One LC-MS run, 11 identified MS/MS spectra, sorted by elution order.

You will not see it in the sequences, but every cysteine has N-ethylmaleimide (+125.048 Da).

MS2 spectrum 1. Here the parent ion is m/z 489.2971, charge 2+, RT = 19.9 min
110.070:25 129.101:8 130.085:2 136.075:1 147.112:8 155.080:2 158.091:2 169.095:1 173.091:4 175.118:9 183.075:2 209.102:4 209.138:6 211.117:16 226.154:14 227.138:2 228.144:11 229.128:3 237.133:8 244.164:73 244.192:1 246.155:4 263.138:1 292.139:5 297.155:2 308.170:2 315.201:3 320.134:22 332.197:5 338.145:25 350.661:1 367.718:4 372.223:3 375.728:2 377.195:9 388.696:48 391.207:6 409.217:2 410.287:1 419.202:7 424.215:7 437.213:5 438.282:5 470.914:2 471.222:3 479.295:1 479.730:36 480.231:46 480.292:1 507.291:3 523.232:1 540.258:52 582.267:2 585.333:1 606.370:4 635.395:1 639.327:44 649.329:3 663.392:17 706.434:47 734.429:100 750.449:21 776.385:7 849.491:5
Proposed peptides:
- ARPLPAGAPK 0.99
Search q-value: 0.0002
Taxon: Rhodotorula toruloides
Fragment annotation:
110.070 25 none
129.101 8 y1-H2O
130.085 2 y1-NH3
136.075 1 none
147.112 8 y1
155.080 2 none
158.091 2 none
169.095 1 none
173.091 4 none
175.118 9 none
183.075 2 none
209.102 4 none
209.138 6 none
211.117 16 b2-NH3
226.154 14 y2-H2O
227.138 2 y2-NH3
228.144 11 b2
229.128 3 none
237.133 8 none
244.164 73 y2
244.192 1 none
246.155 4 none
263.138 1 none
292.139 5 none
297.155 2 internal PAGA
308.170 2 b3-NH3
315.201 3 y3
320.134 22 none
332.197 5 b7++
338.145 25 none
350.661 1 none
367.718 4 b8++
372.223 3 y4
375.728 2 y8++
377.195 9 none
388.696 48 none
391.207 6 none
409.217 2 none
410.287 1 a4
419.202 7 none
424.215 7 none
437.213 5 none
438.282 5 b4
470.914 2 none
471.222 3 none
479.295 1 none
479.730 36 none
480.231 46 none
480.292 1 precursor-H2O++
507.291 3 internal PLPAGA
523.232 1 none
540.258 52 none
582.267 2 none
585.333 1 none
606.370 4 b6
635.395 1 a7
639.327 44 none
649.329 3 none
663.392 17 b7
706.434 47 a8
734.429 100 b8
750.449 21 y8
776.385 7 none
849.491 5 none
Further peaks fit a co-eluting peptide: EAHVYMAR/2 at m/z 488.74, with 175.118 = y1, 246.155 = y2, 338.145 = b3, 377.195 = y3, 437.213 = b4, 540.258 = y4, 639.327 = y5, 776.385 = y6

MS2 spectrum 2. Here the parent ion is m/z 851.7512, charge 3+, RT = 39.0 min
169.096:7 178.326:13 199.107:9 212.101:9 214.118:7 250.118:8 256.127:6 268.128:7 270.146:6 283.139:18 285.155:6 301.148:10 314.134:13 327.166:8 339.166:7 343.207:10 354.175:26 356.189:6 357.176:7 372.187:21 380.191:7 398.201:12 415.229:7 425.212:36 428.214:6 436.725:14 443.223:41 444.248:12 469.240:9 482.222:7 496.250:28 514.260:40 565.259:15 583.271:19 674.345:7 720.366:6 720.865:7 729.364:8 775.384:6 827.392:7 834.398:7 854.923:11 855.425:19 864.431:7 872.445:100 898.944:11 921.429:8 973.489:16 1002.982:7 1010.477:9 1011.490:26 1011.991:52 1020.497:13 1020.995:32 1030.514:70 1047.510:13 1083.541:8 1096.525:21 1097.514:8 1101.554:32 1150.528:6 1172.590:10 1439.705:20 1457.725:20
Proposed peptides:
- AAASAAAPESPATPTSAAGTPTTETPAR 0.99
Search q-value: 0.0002
Fragment annotation:
169.096 7 internal AP
178.326 13 none
199.107 9 internal TP
212.101 9 none
214.118 7 b3
250.118 8 none
256.127 6 internal SPA
268.128 7 none
270.146 6 internal PAT
283.139 18 b4-H2O
285.155 6 none
301.148 10 b4
314.134 13 internal PES
327.166 8 internal AGTP
339.166 7 none
343.207 10 y3
354.175 26 b5-H2O
356.189 6 none
357.176 7 internal SPAT
372.187 21 b5
380.191 7 none
398.201 12 none
415.229 7 a6
425.212 36 b6-H2O
428.214 6 y8-NH3++
436.725 14 y8++
443.223 41 b6
444.248 12 none
469.240 9 none
482.222 7 internal PESPA
496.250 28 b7-H2O
514.260 40 b7
565.259 15 none
583.271 19 internal PESPAT
674.345 7 y6
720.366 6 y15-H2O++
720.865 7 y15-H2O++ isotope
729.364 8 y15++
775.384 6 y7
827.392 7 b10
834.398 7 none
854.923 11 y18-H2O++
855.425 19 y8-NH3
864.431 7 none
872.445 100 y8
898.944 11 y19-NH3++
921.429 8 none
973.489 16 y9
1002.982 7 none
1010.477 9 none
1011.490 26 y21-H2O++
1011.991 52 y21-NH3++
1020.497 13 y21++
1020.995 32 none
1030.514 70 y10
1047.510 13 y22-NH3++
1083.541 8 y11-H2O
1096.525 21 b13
1097.514 8 none
1101.554 32 y11
1150.528 6 none
1172.590 10 y12
1439.705 20 y15-H2O
1457.725 20 y15

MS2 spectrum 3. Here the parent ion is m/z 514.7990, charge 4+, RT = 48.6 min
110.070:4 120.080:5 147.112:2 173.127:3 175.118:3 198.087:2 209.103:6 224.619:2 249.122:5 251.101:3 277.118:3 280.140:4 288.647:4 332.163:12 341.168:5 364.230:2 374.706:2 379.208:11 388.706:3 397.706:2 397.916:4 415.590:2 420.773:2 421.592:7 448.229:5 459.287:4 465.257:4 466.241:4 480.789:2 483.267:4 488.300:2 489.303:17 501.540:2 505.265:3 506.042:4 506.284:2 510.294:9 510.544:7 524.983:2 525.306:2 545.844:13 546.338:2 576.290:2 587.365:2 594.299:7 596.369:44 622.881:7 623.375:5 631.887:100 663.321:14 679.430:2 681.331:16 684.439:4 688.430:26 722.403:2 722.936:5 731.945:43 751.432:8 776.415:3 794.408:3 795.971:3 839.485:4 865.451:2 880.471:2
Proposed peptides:
- HAAVSQSLATIHRPVLSIR 0.99
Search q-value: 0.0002
Fragment annotation:
110.070 4 imm(H)
120.080 5 none
147.112 2 none
173.127 3 none
175.118 3 y1
198.087 2 none
209.103 6 b2
224.619 2 b5-H2O++
249.122 5 none
251.101 3 none
277.118 3 none
280.140 4 b3
288.647 4 b6-H2O++
332.163 12 b7-H2O++
341.168 5 b7++
364.230 2 y9+++
374.706 2 none
379.208 11 b4
388.706 3 b8-H2O++
397.706 2 b8++
397.916 4 y10+++
415.590 2 none
420.773 2 y7++
421.592 7 y11+++
448.229 5 b5-H2O
459.287 4 y12+++
465.257 4 none
466.241 4 b5
480.789 2 y8-NH3++
483.267 4 none
488.300 2 y13+++
489.303 17 y8++
501.540 2 none
505.265 3 none
506.042 4 none
506.284 2 none
510.294 9 precursor-H2O++++
510.544 7 precursor-NH3++++
524.983 2 none
525.306 2 none
545.844 13 y9++
546.338 2 none
576.290 2 b6-H2O
587.365 2 y10-H2O++
594.299 7 b6
596.369 44 y10++
622.881 7 y11-H2O++
623.375 5 y11-NH3++
631.887 100 y11++
663.321 14 b7-H2O
679.430 2 y12-H2O++
681.331 16 b7
684.439 4 y6
688.430 26 y12++
722.403 2 none
722.936 5 y13-H2O++
731.945 43 y13++
751.432 8 none
776.415 3 none
794.408 3 b8
795.971 3 y14++
839.485 4 y15++
865.451 2 b9
880.471 2 none

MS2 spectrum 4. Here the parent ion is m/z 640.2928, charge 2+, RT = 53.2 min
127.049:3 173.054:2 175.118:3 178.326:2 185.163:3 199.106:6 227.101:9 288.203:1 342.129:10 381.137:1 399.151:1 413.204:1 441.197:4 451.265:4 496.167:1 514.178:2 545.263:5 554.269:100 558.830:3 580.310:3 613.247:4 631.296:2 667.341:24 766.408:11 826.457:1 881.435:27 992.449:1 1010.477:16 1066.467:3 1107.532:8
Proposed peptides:
- GDPEDVSEYLR 0.99
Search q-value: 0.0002
Fragment annotation:
127.049 3 none
173.054 2 b2
175.118 3 y1
178.326 2 none
185.163 3 none
199.106 6 internal PE-CO
227.101 9 internal PE
288.203 1 y2
342.129 10 internal DPE
381.137 1 b4-H2O
399.151 1 b4
413.204 1 none
441.197 4 internal PEDV
451.265 4 y3
496.167 1 b5-H2O
514.178 2 b5
545.263 5 y9-H2O++
554.269 100 y9++
558.830 3 none
580.310 3 y4
613.247 4 b6
631.296 2 none
667.341 24 y5
766.408 11 y6
826.457 1 none
881.435 27 y7
992.449 1 none
1010.477 16 y8
1066.467 3 none
1107.532 8 y9

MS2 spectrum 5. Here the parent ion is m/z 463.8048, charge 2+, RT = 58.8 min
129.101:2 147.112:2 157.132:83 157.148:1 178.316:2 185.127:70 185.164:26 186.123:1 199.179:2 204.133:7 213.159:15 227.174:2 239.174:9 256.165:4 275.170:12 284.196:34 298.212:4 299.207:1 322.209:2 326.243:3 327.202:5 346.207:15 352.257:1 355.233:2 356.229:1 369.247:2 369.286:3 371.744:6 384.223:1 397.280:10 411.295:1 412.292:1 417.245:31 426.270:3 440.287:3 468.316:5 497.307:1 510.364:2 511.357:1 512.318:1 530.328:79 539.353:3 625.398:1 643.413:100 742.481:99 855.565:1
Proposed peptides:
- ALVILAAAGK 0.99
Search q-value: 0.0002
Fragment annotation:
129.101 2 y1-H2O
147.112 2 y1
157.132 83 a2
157.148 1 none
178.316 2 none
185.127 70 b2
185.164 26 internal LV-CO
186.123 1 y2-H2O
199.179 2 internal IL-CO
204.133 7 y2
213.159 15 internal LV
227.174 2 internal IL
239.174 9 none
256.165 4 internal LAA
275.170 12 y3
284.196 34 b3
298.212 4 internal ILA
299.207 1 none
322.209 2 y7++
326.243 3 internal LVI
327.202 5 internal LAAA
346.207 15 y4
352.257 1 none
355.233 2 none
356.229 1 none
369.247 2 internal ILAA
369.286 3 a4
371.744 6 y8++
384.223 1 none
397.280 10 b4
411.295 1 none
412.292 1 none
417.245 31 y5
426.270 3 none
440.287 3 none
468.316 5 none
497.307 1 none
510.364 2 b5
511.357 1 none
512.318 1 none
530.328 79 y6
539.353 3 none
625.398 1 none
643.413 100 y7
742.481 99 y8
855.565 1 y9

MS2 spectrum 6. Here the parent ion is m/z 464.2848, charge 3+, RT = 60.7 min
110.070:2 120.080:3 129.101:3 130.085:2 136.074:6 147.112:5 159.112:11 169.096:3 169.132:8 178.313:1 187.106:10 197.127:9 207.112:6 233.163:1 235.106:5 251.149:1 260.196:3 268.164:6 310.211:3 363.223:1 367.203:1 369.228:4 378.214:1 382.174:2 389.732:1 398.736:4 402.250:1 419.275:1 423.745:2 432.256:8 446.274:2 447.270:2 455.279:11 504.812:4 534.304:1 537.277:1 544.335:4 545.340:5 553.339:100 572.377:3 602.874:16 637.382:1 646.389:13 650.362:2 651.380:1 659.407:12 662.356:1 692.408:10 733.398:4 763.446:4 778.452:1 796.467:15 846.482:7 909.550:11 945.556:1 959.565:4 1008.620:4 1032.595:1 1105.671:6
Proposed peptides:
- VSVPVLHSGAALLK 0.99
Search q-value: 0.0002
Fragment annotation:
110.070 2 imm(H)
120.080 3 none
129.101 3 y1-H2O
130.085 2 y1-NH3
136.074 6 none
147.112 5 y1
159.112 11 a2
169.096 3 b2-H2O
169.132 8 internal VP-CO
178.313 1 none
187.106 10 b2
197.127 9 internal VP
207.112 6 none
233.163 1 none
235.106 5 none
251.149 1 internal LH
260.196 3 y2
268.164 6 b3-H2O
310.211 3 internal PVL
363.223 1 none
367.203 1 none
369.228 4 y11+++
378.214 1 none
382.174 2 none
389.732 1 y8-H2O++
398.736 4 y8++
402.250 1 y12+++
419.275 1 none
423.745 2 none
432.256 8 none
446.274 2 y9-H2O++
447.270 2 internal PVLH
455.279 11 y9++
504.812 4 y10++
534.304 1 internal PVLHS
537.277 1 none
544.335 4 y11-H2O++
545.340 5 none
553.339 100 y11++
572.377 3 y6
602.874 16 y12++
637.382 1 y13-H2O++
646.389 13 y13++
650.362 2 none
651.380 1 none
659.407 12 y7
662.356 1 none
692.408 10 none
733.398 4 none
763.446 4 none
778.452 1 y8-H2O
796.467 15 y8
846.482 7 none
909.550 11 y9
945.556 1 none
959.565 4 none
1008.620 4 y10
1032.595 1 none
1105.671 6 y11

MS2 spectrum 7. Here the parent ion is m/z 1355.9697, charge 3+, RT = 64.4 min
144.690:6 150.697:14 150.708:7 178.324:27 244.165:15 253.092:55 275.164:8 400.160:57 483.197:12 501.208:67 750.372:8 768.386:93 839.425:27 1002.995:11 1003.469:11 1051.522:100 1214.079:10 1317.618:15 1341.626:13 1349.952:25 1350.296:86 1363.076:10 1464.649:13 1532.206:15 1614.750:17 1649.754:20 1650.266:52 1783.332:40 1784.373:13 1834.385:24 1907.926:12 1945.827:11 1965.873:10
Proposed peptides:
- DHFTPYELSDASYLSTHPPPSPSSSPTQTVAPPSENPK 0.90
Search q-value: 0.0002
Taxon: Rhodotorula toruloides
Fragment annotation:
144.690 6 none
150.697 14 none
150.708 7 none
178.324 27 none
244.165 15 y2
253.092 55 b2
275.164 8 none
400.160 57 b3
483.197 12 b4-H2O
501.208 67 b4
750.372 8 y7-H2O
768.386 93 y7
839.425 27 y8
1002.995 11 y20++
1003.469 11 none
1051.522 100 y21++
1214.079 10 y24++
1317.618 15 y37+++
1341.626 13 none
1349.952 25 precursor-H2O+++
1350.296 86 precursor-NH3+++
1363.076 10 none
1464.649 13 none
1532.206 15 y30++
1614.750 17 none
1649.754 20 b31++
1650.266 52 b31++ isotope
1783.332 40 y34++
1784.373 13 none
1834.385 24 none
1907.926 12 y19
1945.827 11 none
1965.873 10 none

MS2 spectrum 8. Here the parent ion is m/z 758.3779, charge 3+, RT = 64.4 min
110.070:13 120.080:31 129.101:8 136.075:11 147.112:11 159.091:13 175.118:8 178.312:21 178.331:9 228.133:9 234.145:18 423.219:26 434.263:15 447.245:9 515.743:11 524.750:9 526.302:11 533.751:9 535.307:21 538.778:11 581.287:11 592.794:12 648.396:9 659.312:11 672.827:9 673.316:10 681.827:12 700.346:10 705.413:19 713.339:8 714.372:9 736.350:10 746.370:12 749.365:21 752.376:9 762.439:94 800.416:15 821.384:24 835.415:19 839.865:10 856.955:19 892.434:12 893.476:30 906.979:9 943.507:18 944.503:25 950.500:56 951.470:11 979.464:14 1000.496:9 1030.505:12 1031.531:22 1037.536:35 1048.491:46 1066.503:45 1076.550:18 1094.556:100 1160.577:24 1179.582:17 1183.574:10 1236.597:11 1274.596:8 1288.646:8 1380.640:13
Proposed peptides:
- WVHPSEVGSSLGSGMGGITSISK 0.99
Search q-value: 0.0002
Fragment annotation:
110.070 13 imm(H)
120.080 31 none
129.101 8 y1-H2O
136.075 11 none
147.112 11 y1
159.091 13 imm(W)
175.118 8 none
178.312 21 none
178.331 9 none
228.133 9 internal GGI
234.145 18 y2
423.219 26 b3
434.263 15 y4
447.245 9 y9++
515.743 11 none
524.750 9 b10-H2O++
526.302 11 none
533.751 9 b10++
535.307 21 y5
538.778 11 y12-H2O++
581.287 11 b11-H2O++
592.794 12 none
648.396 9 y6
659.312 11 none
672.827 9 none
673.316 10 none
681.827 12 b14-H2O++
700.346 10 none
705.413 19 y7
713.339 8 none
714.372 9 none
736.350 10 b6
746.370 12 none
749.365 21 none
752.376 9 precursor-H2O+++
762.439 94 y8
800.416 15 none
821.384 24 none
835.415 19 b7
839.865 10 none
856.955 19 none
892.434 12 b8
893.476 30 y9
906.979 9 none
943.507 18 none
944.503 25 none
950.500 56 y10
951.470 11 a9
979.464 14 b9
1000.496 9 none
1030.505 12 none
1031.531 22 none
1037.536 35 y11
1048.491 46 b10-H2O
1066.503 45 b10
1076.550 18 y12-H2O
1094.556 100 y12
1160.577 24 none
1179.582 17 b11
1183.574 10 none
1236.597 11 b12
1274.596 8 none
1288.646 8 none
1380.640 13 b14

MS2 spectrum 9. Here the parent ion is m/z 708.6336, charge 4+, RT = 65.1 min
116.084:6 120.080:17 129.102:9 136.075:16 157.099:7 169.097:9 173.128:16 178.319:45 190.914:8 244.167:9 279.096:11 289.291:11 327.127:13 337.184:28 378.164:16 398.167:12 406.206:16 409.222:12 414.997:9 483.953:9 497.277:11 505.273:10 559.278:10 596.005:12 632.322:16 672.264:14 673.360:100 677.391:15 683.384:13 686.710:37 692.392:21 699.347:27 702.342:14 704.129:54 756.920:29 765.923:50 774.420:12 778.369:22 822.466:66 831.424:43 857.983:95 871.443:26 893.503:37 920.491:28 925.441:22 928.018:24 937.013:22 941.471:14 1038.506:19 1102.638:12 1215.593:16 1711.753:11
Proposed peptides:
- LGTHLVDRPLPPSFLAASQGTPAVGSSR 0.90
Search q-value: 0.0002
Fragment annotation:
116.084 6 none
120.080 17 imm(F)
129.102 9 internal VG-CO
136.075 16 none
157.099 7 internal VG
169.097 9 internal PA
173.128 16 none
178.319 45 none
190.914 8 none
244.167 9 a3
279.096 11 none
289.291 11 none
327.127 13 none
337.184 28 y7++
378.164 16 none
398.167 12 none
406.206 16 y4
409.222 12 b4
414.997 9 none
483.953 9 none
497.277 11 none
505.273 10 y5
559.278 10 y12++
596.005 12 b17+++
632.322 16 none
672.264 14 none
673.360 100 y7
677.391 15 none
683.384 13 b13-H2O++
686.710 37 b20+++
692.392 21 b13++
699.347 27 none
702.342 14 none
704.129 54 precursor-H2O++++
756.920 29 b14-H2O++
765.923 50 b14++
774.420 12 y8
778.369 22 none
822.466 66 b15++
831.424 43 y9
857.983 95 b16++
871.443 26 none
893.503 37 b17++
920.491 28 none
925.441 22 none
928.018 24 b18-H2O++
937.013 22 b18++
941.471 14 y10-H2O
1038.506 19 none
1102.638 12 b10
1215.593 16 none
1711.753 11 none

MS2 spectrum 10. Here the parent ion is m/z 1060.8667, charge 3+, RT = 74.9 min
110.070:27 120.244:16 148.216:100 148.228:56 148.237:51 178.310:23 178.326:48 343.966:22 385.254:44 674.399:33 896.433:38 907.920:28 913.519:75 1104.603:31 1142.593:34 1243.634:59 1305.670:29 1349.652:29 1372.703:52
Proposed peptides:
- AIHNAYIAHISNPFTSAETDNPAAFAAPIR 0.90
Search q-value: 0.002
Fragment annotation:
110.070 27 imm(H)
120.244 16 none
148.216 100 none
148.228 56 none
148.237 51 none
178.310 23 none
178.326 48 none
343.966 22 none
385.254 44 y3
674.399 33 y6
896.433 38 b17-NH3++
907.920 28 none
913.519 75 y9
1104.603 31 b10
1142.593 34 y11
1243.634 59 y12
1305.670 29 b12
1349.652 29 none
1372.703 52 y13

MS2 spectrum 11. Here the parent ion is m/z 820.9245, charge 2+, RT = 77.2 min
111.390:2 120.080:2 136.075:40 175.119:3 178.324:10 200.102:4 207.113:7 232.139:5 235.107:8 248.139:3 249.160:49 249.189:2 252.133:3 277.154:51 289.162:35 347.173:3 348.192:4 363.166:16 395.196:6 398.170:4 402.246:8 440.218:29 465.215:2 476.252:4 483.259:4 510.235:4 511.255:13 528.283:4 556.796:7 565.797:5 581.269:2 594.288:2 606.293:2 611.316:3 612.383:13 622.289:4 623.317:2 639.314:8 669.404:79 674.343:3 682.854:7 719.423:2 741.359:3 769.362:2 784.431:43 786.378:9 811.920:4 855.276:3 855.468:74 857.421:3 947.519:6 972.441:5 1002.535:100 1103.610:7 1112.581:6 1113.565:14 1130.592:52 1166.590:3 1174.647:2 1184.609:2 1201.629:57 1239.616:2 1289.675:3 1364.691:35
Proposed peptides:
- YLYAQFADGPLLGGR 0.99
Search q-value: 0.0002
Fragment annotation:
111.390 2 none
120.080 2 imm(F)
136.075 40 imm(Y)
175.119 3 y1
178.324 10 none
200.102 4 internal AQ
207.113 7 internal YA-CO
232.139 5 y2
235.107 8 internal YA
248.139 3 none
249.160 49 a2
249.189 2 none
252.133 3 none
277.154 51 b2
289.162 35 y3
347.173 3 internal AQF
348.192 4 internal LYA
363.166 16 internal YAQ
395.196 6 none
398.170 4 none
402.246 8 y4
440.218 29 b3
465.215 2 none
476.252 4 internal LYAQ
483.259 4 a4
510.235 4 internal YAQF
511.255 13 b4
528.283 4 none
556.796 7 y11-H2O++
565.797 5 y11++
581.269 2 none
594.288 2 none
606.293 2 none
611.316 3 a5
612.383 13 y6
622.289 4 b5-NH3
623.317 2 none
639.314 8 b5
669.404 79 y7
674.343 3 y13-NH3++
682.854 7 y13++
719.423 2 none
741.359 3 none
769.362 2 b6-NH3
784.431 43 y8
786.378 9 b6
811.920 4 precursor-H2O++
855.276 3 none
855.468 74 y9
857.421 3 b7
947.519 6 none
972.441 5 b8
1002.535 100 y10
1103.610 7 none
1112.581 6 y11-H2O
1113.565 14 y11-NH3
1130.592 52 y11
1166.590 3 none
1174.647 2 none
1184.609 2 y12-NH3
1201.629 57 y12
1239.616 2 b11
1289.675 3 none
1364.691 35 y13

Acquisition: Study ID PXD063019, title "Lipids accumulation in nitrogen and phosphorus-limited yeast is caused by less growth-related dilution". The study covers Yarrowia lipolytica and Rhodotorula toruloides. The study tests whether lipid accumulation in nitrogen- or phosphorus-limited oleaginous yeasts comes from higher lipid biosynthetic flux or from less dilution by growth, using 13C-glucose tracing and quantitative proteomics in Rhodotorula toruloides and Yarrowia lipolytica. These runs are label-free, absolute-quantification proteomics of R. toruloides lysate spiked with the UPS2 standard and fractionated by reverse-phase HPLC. Recorded for this sample: strain: IFO0880; material: cells; method: label-free data-dependent acquisition, Orbitrap Fusion Lumos. The protein sample was treated with trypsin for digestion. Ion dissociation was performed by HCD.